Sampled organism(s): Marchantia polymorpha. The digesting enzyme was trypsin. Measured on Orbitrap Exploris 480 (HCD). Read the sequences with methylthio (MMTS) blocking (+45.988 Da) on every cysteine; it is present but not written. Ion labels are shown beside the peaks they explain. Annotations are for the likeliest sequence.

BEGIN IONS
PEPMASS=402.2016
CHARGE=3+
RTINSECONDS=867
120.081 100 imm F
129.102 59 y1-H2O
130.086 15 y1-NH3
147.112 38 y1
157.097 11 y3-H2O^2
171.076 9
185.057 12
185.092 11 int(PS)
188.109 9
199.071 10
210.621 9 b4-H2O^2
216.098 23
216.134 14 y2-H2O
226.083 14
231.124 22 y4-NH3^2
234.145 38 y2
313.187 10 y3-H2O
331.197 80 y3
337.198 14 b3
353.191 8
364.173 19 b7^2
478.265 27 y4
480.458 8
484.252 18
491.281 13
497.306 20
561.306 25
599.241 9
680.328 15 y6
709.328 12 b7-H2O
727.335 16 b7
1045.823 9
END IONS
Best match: KHATSSDFPSK [99%]
Theoretical neutral mass: 1203.5884 Da
Error: -4.5 ppm
Bonds covered: 6 of 10